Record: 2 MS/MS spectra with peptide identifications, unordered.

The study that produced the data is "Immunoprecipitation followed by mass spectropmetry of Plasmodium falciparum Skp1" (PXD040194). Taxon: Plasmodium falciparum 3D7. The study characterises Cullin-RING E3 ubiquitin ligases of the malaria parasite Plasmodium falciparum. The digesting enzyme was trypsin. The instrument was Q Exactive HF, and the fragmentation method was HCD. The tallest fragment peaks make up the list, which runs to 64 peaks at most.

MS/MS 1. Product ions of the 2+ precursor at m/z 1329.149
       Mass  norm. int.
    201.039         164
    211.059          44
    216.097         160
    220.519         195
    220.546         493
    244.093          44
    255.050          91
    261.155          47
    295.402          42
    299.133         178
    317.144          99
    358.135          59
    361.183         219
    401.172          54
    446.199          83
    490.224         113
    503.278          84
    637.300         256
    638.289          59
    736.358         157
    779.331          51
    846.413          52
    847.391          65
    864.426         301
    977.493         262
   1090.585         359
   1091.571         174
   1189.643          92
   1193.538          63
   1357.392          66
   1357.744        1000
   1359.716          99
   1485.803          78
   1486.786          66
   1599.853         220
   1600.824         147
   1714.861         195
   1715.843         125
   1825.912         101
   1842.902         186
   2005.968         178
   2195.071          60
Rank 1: SQTFSTYQDNQPAVLIQVFEGER (prob. 99%)
Labelled peaks: 361.183 -> y3+, 490.224 -> y4+, 637.300 -> y5+, 736.358 -> y6+, 864.426 -> y7+, 977.493 -> y8+, 1090.585 -> y9+, 1189.643 -> y10+, 1357.744 -> y12+, 1485.803 -> y13+, 1599.853 -> y14+, 1714.861 -> y15+, 1842.902 -> y16+, 2005.968 -> y17+, 216.097 -> b2+, 317.144 -> b3+, 846.413 -> y7-H2O+, 847.391 -> y7-NH3+, 1825.912 -> y16-NH3+, 299.133 -> b3-H2O+, 446.199 -> b4-H2O+, 244.093 -> QD internal, 358.135 -> QDN internal

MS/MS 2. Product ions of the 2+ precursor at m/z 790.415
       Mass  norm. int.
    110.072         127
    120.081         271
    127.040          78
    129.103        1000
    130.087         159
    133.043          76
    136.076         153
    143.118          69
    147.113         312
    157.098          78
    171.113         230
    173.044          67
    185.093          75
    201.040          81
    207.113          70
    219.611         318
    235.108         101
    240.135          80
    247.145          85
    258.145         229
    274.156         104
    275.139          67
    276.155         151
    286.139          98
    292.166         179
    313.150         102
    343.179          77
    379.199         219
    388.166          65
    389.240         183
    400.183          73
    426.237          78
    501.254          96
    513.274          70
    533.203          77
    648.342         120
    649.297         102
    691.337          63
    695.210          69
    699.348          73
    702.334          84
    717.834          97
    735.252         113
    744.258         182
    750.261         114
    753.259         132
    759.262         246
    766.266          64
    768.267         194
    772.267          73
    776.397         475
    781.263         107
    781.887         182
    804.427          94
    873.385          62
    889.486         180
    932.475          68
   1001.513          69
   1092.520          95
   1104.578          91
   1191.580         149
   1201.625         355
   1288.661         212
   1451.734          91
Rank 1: KYSPSQIGAC[+57.0215]VLEK (prob. 99%)
Species: Plasmodium falciparum
Labelled peaks: 147.113 -> y1+, 276.155 -> y2+, 389.240 -> y3+, 648.342 -> y5+, 776.397 -> y7+, 889.486 -> y8+, 1104.578 -> y10+, 1201.625 -> y11+, 1288.661 -> y12+, 1451.734 -> y13+, 292.166 -> b2+, 379.199 -> b3+, 691.337 -> b6+, 804.427 -> b7+, 932.475 -> b9+, 1092.520 -> b10+, 1191.580 -> b11+, 129.103 -> y1-H2O+, 130.087 -> y1-NH3+, 258.145 -> y2-H2O+, 274.156 -> b2-H2O+, 275.139 -> b2-NH3+, 781.887 -> p-NH3++, 143.118 -> IG-CO internal, 157.098 -> SP-CO internal, 171.113 -> IG internal, 185.093 -> SP internal, 313.150 -> PSQ internal, 388.166 -> GAC[+57.0215]V internal, 400.183 -> SPSQ internal, 426.237 -> PSQI internal, 133.043 -> Imm-C(cam), 136.076 -> Imm-Y